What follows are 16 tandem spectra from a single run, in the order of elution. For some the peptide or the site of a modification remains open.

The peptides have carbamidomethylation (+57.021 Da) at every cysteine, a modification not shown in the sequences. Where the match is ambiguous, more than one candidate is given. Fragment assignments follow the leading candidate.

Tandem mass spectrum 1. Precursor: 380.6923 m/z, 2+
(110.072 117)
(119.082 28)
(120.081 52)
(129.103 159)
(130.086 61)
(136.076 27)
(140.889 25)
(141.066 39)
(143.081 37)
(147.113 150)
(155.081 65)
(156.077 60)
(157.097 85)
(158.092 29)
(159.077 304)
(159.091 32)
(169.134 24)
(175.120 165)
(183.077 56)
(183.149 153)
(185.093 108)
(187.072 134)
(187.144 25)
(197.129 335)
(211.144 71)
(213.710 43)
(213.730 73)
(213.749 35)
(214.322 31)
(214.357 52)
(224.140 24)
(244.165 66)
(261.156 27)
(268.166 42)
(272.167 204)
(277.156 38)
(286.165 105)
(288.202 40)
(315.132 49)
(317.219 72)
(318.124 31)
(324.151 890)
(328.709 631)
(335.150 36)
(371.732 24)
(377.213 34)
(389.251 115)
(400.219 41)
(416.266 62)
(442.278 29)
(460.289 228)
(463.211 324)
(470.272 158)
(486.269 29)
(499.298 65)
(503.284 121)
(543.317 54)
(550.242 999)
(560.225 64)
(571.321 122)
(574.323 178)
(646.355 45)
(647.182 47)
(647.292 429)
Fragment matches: 158.092 -> y1-NH3; 175.120 -> y1; 183.149 -> a2; 211.144 -> b2; 318.124 -> y2-NH3; 324.151 -> y6^2; 335.150 -> y2; 463.211 -> y4; 550.242 -> y5; 647.292 -> y6
Best hit: LPSGACR
Confidence in the match: 0.80
Alternatives: anything else (prob. 0.20)

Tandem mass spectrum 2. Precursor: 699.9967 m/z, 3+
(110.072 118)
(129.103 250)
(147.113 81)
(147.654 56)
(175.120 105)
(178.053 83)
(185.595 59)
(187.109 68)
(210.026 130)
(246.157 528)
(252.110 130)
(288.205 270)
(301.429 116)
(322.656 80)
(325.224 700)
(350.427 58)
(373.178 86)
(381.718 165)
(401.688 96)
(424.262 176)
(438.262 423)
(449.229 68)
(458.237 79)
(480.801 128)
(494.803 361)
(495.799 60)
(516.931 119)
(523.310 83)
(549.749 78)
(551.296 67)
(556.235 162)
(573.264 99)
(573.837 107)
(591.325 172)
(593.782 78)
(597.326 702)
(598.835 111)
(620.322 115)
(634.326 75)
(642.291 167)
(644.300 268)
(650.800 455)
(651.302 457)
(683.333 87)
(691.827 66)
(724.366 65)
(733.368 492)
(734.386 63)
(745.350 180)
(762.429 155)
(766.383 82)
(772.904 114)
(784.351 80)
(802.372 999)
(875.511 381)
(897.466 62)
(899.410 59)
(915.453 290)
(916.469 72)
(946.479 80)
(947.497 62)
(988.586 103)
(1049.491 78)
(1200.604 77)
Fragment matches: nothing assigned
Best hit: no peptide assigned

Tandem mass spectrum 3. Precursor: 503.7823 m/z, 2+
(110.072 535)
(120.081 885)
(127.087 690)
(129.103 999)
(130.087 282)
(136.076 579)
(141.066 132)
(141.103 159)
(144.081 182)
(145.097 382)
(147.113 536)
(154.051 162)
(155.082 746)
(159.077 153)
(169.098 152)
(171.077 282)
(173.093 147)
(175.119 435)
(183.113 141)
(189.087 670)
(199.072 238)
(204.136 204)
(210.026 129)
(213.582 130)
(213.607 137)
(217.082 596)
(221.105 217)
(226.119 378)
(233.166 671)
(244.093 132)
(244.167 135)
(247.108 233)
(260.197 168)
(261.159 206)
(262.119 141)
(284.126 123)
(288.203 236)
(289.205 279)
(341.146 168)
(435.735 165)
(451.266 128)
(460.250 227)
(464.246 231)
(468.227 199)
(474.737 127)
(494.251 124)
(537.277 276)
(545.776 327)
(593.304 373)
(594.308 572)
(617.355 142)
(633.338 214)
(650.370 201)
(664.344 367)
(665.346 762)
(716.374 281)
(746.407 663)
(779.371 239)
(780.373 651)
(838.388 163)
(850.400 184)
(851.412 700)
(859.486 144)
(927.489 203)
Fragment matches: 120.081 -> imm F; 129.103 -> y1-H2O; 130.087 -> y1-NH3; 147.113 -> y1; 233.166 -> a2; 261.159 -> b2; 617.355 -> y5; 746.407 -> y6; 859.486 -> y7
Best hit: FLEENKVK
Confidence in the match: 0.70
Alternatives: anything else (prob. 0.30)

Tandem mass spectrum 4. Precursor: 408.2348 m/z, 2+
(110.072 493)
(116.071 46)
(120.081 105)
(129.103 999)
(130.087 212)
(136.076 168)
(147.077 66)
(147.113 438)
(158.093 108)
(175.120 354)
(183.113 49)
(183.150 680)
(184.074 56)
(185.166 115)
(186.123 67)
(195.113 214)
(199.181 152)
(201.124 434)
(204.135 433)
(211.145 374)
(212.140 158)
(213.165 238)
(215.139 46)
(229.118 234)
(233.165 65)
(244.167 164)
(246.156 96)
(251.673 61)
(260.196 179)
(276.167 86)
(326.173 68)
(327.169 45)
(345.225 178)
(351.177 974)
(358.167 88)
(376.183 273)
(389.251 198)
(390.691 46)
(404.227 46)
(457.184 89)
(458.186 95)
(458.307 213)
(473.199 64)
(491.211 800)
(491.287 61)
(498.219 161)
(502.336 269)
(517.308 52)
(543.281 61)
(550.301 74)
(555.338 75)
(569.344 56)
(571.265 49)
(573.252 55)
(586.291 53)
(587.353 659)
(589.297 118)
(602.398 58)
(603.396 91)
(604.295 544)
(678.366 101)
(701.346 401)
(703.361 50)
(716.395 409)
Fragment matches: 158.093 -> y1-NH3; 175.120 -> y1; 201.124 -> a2; 229.118 -> b2; 246.156 -> y2; 345.225 -> y3; 358.167 -> b3; 458.307 -> y4; 569.344 -> y5-H2O; 587.353 -> y5; 716.395 -> y6
Best hit: VEEIVAR
Confidence in the match: 0.90
Chemical formula: C35H62N10O12

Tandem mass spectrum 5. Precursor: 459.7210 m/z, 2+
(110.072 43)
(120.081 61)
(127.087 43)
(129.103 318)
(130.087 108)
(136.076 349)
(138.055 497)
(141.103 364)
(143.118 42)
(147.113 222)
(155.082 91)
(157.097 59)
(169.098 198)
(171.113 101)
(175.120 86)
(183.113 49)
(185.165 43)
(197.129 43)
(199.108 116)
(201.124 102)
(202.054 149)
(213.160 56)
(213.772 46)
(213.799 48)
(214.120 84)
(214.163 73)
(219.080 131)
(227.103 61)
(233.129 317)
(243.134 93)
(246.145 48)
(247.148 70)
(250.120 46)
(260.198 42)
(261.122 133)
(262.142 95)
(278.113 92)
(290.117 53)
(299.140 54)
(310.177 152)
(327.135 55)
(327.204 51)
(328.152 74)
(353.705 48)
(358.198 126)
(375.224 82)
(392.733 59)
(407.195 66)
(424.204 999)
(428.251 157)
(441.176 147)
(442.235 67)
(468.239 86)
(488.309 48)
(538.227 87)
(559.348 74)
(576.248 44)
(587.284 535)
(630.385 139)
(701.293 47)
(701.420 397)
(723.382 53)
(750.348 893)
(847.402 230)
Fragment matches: 129.103 -> y1-H2O; 130.087 -> y1-NH3; 136.076 -> imm Y; 141.103 -> a2; 147.113 -> y1; 169.098 -> b2; 233.129 -> PY-CO internal; 250.120 -> YN-CO internal; 261.122 -> PY internal; 278.113 -> YN internal; 299.140 -> YY-CO internal; 310.177 -> y2; 327.135 -> YY internal; 407.195 -> y3-NH3; 424.204 -> y6^2; 441.176 -> YYN internal; 538.227 -> PYYN internal; 587.284 -> y4; 701.293 -> PYYNY internal; 750.348 -> y5; 847.402 -> y6
Best hit: APYYNYK
Confidence in the match: 0.85
Alternatives: anything else (prob. 0.15)
Chemical formula: C45H59N9O12

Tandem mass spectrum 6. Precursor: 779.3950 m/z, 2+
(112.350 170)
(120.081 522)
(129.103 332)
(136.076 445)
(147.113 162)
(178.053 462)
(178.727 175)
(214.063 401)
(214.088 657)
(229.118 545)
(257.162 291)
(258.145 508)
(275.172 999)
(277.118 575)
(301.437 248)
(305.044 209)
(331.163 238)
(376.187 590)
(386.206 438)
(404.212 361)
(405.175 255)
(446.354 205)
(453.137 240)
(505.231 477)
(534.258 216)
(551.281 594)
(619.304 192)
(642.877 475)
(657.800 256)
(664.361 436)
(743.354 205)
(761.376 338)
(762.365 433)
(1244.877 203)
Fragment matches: nothing assigned
Best hit: no peptide assigned

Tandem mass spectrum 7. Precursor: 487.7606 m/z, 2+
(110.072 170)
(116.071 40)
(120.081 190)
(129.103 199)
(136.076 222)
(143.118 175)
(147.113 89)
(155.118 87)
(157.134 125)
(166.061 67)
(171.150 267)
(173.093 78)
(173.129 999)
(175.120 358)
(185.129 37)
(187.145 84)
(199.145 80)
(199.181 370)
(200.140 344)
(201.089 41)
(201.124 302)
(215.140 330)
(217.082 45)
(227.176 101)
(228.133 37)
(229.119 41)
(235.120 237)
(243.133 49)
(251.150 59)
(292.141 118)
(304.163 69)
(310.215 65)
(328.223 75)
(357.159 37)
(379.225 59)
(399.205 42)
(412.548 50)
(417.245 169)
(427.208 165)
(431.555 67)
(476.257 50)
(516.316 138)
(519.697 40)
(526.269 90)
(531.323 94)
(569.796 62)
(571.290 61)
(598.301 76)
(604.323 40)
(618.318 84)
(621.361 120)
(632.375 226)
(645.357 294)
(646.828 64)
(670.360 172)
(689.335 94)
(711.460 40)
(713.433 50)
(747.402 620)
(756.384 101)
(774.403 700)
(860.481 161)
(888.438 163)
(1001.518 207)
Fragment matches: 173.129 -> a2; 175.120 -> y1; 201.124 -> b2; 304.163 -> y2; 417.245 -> y3; 516.316 -> y4; 645.357 -> y5; 756.384 -> y6-H2O; 774.403 -> y6
Best hit: SLEEVIER
Confidence in the match: 0.95
Chemical formula: C41H71N11O16

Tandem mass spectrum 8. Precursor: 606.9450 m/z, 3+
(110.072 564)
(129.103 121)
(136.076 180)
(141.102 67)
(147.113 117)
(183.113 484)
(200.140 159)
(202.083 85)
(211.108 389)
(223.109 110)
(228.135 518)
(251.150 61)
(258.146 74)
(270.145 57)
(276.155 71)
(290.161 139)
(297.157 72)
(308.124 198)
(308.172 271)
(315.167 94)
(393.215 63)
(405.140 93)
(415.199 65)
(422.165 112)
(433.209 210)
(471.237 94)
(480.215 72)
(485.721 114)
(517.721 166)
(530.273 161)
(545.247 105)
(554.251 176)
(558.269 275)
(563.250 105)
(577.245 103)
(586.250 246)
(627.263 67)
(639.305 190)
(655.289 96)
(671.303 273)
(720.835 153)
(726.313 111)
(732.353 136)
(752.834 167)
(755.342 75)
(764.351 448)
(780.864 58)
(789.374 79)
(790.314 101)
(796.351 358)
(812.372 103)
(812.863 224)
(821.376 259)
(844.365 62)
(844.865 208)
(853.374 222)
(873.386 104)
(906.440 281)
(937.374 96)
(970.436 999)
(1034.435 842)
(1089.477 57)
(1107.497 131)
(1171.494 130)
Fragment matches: 110.072 -> imm H; 129.103 -> y1-H2O; 136.076 -> imm Y; 147.113 -> y1; 200.140 -> a2; 202.083 -> NS internal; 211.108 -> b2-NH3; 228.135 -> b2; 251.150 -> IH internal; 258.146 -> y2-H2O; 276.155 -> y2; 297.157 -> b3-H2O; 308.124 -> SYG internal; 308.172 -> GIH internal; 315.167 -> b3; 422.165 -> NSYG internal; 471.237 -> YGIH internal; 480.215 -> y4; 485.721 -> y8-CH4SO^2; 517.721 -> y8^2; 554.251 -> y9-CH4SO^2; 563.250 -> y5-CH4SO; 577.245 -> y9-H2O^2; 586.250 -> y9^2; 639.305 -> y11-CH4SO^2; 671.303 -> y11^2; 720.835 -> y12-CH4SO^2; 726.313 -> y6-CH4SO; 752.834 -> y12^2; 764.351 -> y13-CH4SO^2; 790.314 -> y6; 796.351 -> y13^2; 821.376 -> y14-CH4SO^2; 844.365 -> y14-H2O^2; 844.865 -> y14-NH3^2; 853.374 -> y14^2; 873.386 -> y7-CH4SO; 937.374 -> y7; 970.436 -> y8-CH4SO; 1034.435 -> y8; 1107.497 -> y9-CH4SO; 1171.494 -> y9
Best hit: LNSYGIHPFYM(ox)GM(ox)EK
Confidence in the match: 0.99
Chemical formula: C82H119N19O24S2

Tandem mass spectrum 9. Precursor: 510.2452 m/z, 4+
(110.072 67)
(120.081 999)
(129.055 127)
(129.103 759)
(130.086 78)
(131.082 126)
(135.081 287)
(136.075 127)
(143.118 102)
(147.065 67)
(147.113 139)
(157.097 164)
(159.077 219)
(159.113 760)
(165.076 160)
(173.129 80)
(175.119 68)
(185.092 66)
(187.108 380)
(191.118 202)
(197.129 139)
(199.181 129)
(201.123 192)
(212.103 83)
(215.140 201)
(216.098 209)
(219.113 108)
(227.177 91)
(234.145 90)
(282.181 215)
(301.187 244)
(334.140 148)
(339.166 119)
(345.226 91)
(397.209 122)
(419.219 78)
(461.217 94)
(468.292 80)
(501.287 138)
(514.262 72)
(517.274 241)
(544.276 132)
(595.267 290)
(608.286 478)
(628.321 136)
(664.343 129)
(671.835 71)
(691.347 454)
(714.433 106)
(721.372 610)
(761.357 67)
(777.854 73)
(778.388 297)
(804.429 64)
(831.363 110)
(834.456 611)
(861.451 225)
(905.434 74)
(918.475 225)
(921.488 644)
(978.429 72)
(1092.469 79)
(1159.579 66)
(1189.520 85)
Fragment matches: 110.072 -> imm H; 120.081 -> imm F; 129.103 -> a2; 130.086 -> y1-NH3; 136.075 -> imm Y; 147.113 -> y1; 157.097 -> b2; 339.166 -> b4-H2O; 514.262 -> y4; 905.434 -> y7
Best hit: GVEAKPGMSFEDYIHETK
Confidence in the match: 0.60
Alternatives: anything else (prob. 0.40)
Likely interfering peptide: TGGIFFYSK/2 at m/z 510.26, with 159.077 -> b2; 216.098 -> b3; 234.145 -> y2; 397.209 -> y3; 544.276 -> y4; 691.347 -> y5; 804.429 -> y6; 861.451 -> y7; 918.475 -> y8

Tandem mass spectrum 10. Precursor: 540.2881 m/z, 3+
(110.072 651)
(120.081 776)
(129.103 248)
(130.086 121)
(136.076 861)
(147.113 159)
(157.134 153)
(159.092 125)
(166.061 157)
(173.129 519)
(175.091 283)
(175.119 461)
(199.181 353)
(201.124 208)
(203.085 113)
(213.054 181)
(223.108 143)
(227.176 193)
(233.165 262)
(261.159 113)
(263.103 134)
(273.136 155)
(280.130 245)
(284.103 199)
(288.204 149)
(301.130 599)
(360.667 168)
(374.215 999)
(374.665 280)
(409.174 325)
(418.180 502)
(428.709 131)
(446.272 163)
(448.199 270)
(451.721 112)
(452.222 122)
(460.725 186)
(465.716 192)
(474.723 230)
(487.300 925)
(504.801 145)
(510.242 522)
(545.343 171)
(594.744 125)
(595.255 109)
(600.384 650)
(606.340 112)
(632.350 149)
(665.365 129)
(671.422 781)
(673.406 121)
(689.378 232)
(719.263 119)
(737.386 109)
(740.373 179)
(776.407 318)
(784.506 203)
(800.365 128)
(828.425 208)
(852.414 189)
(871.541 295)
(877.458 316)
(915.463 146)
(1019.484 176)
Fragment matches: 110.072 -> imm H; 120.081 -> imm F; 136.076 -> imm Y; 173.129 -> SL-CO internal; 175.119 -> y1; 199.181 -> LL-CO internal; 201.124 -> SL internal; 227.176 -> LL internal; 273.136 -> a2; 301.130 -> b2; 374.215 -> y4; 374.665 -> b5^2; 409.174 -> b6-H2O^2; 418.180 -> b6^2; 448.199 -> b3; 465.716 -> b7-H2O^2; 474.723 -> b7^2; 487.300 -> y5; 504.801 -> y10^2; 510.242 -> b8^2; 600.384 -> y6; 671.422 -> y7; 784.506 -> y8; 871.541 -> y9; 1019.484 -> b8
Best hit: YHFYHSLALLGAAR
Confidence in the match: 0.99
Chemical formula: C77H111N21O18

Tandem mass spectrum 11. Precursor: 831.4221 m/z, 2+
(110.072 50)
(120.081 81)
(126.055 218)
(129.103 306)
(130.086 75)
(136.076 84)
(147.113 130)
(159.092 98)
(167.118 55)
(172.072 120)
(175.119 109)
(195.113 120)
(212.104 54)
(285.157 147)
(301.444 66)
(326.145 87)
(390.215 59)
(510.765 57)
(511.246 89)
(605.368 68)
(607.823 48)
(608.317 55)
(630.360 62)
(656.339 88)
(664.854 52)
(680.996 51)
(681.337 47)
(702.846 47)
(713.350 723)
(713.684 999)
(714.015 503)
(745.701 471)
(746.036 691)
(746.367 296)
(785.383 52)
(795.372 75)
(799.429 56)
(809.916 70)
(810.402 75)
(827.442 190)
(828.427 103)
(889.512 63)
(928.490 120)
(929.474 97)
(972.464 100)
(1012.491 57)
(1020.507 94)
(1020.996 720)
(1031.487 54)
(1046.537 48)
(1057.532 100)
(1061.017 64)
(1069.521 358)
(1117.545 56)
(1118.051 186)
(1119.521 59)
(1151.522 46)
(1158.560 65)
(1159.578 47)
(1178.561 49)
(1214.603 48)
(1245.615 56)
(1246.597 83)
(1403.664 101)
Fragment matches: 120.081 -> imm F; 129.103 -> y1-H2O; 130.086 -> y1-NH3; 147.113 -> y1; 656.339 -> y5; 785.383 -> y6; 1031.487 -> y8; 1178.561 -> y9
Best hit: LKNQFM(ox)VEFFNTK
Confidence in the match: 0.90
Chemical formula: C77H116N18O21S

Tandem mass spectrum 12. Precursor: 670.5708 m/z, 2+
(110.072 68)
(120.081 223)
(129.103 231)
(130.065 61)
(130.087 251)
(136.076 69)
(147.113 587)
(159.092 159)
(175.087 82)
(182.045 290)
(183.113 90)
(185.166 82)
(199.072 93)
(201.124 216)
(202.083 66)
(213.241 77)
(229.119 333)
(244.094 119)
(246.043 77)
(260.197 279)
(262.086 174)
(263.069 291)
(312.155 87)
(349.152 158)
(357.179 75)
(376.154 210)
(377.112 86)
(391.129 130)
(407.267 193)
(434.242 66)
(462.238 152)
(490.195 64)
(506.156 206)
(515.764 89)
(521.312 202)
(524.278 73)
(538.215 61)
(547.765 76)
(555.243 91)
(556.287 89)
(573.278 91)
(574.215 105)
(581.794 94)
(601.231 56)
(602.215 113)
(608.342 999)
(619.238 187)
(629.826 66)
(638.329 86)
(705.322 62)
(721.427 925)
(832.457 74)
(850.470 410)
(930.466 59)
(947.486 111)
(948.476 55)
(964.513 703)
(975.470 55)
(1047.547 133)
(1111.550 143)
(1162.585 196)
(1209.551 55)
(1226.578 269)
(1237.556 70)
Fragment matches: nothing assigned
Best hit: unidentified

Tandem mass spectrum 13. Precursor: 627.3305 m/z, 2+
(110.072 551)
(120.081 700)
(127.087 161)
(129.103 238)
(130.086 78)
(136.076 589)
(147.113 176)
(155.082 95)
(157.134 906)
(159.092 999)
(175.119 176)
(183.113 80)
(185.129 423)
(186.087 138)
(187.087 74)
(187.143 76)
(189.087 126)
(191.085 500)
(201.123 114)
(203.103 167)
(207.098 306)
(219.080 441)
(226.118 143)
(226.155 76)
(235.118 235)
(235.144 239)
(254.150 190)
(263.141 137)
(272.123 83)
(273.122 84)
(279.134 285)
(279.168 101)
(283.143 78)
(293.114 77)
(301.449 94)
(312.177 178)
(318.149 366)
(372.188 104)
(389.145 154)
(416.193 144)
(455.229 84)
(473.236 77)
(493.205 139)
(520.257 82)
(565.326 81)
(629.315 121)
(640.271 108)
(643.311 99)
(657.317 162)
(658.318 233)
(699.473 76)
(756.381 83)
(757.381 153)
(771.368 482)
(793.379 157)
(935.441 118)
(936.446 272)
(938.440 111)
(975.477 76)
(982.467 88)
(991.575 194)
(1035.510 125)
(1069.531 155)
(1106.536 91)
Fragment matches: nothing assigned
Best hit: no reliable match

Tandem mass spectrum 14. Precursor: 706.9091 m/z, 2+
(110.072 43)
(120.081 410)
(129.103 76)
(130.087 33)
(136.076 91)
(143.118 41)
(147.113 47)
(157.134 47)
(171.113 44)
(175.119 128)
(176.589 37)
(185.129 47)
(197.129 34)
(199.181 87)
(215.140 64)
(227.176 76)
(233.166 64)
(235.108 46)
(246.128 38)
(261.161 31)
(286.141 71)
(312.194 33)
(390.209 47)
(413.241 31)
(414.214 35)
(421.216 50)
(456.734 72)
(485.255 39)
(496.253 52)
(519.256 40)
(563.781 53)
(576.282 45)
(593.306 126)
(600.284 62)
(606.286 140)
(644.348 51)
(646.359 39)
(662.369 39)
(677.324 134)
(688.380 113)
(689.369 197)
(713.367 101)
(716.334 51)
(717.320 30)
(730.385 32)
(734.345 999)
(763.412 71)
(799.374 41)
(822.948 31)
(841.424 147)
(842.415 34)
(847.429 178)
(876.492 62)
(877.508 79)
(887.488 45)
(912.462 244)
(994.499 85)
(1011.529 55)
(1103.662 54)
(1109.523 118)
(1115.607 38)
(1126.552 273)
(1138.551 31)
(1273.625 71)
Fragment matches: 129.103 -> y1-H2O; 130.087 -> y1-NH3; 147.113 -> y1; 157.134 -> a2; 185.129 -> b2; 413.241 -> b4; 887.488 -> y7; 1115.607 -> y9
Best hit: ALLDIIDRNELK
Confidence in the match: 0.60
Alternatives: anything else (prob. 0.40)

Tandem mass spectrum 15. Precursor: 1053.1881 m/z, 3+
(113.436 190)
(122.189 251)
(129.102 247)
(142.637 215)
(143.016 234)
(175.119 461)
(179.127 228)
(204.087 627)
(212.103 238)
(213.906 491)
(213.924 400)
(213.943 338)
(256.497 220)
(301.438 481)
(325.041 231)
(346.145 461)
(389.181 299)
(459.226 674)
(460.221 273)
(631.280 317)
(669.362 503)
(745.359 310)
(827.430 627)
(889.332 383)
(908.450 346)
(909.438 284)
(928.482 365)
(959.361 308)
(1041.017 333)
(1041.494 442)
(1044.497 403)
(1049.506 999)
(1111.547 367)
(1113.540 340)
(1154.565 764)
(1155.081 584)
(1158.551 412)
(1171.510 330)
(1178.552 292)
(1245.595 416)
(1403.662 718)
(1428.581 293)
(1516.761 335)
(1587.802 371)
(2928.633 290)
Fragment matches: nothing assigned
Best hit: none found

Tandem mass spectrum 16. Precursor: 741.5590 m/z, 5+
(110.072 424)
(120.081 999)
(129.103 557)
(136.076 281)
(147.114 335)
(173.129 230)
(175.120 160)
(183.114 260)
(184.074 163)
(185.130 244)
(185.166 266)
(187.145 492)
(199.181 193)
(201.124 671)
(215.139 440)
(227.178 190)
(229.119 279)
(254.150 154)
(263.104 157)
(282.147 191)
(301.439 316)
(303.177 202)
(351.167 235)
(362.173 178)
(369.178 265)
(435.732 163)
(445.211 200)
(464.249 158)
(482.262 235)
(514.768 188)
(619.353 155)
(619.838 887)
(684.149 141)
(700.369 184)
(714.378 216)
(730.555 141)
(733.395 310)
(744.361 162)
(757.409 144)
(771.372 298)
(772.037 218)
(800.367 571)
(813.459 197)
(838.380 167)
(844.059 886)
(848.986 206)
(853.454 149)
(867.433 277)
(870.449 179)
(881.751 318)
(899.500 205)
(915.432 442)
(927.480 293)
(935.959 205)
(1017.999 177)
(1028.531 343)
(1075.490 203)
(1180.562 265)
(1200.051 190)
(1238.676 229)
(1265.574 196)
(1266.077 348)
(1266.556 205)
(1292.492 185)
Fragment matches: 110.072 -> imm H; 120.081 -> imm F; 136.076 -> imm Y; 175.120 -> y1; 187.145 -> TI-CO internal; 201.124 -> a2; 215.139 -> TI internal; 229.119 -> b2; 263.104 -> DF internal; 282.147 -> b3-H2O; 362.173 -> VDF internal; 369.178 -> b4-H2O; 435.732 -> y7^2; 464.249 -> y8^2; 482.262 -> b5-H2O; 514.768 -> y9^2; 619.353 -> y5; 619.838 -> y11^2; 714.378 -> b7; 733.395 -> y6; 771.372 -> y19^3; 800.367 -> y20^3; 844.059 -> y21^3; 867.433 -> y15^2; 870.449 -> y7; 881.751 -> y22^3; 915.432 -> y23^3; 927.480 -> y8; 935.959 -> y16^2; 1028.531 -> y9; 1200.051 -> y20^2; 1238.676 -> y11; 1265.574 -> y21^2; 1266.077 -> y21^2+i
Best hit: EVASLVDFVTIMSYDYHGHWDPITGHNSPLFR
Confidence in the match: 0.99
Chemical formula: C170H243N43O49S

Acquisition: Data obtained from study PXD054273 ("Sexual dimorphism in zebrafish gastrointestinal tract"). Organism(s): Danio rerio. Proteolytic enzyme: trypsin. Spectra were recorded on Q Exactive HF using HCD fragmentation.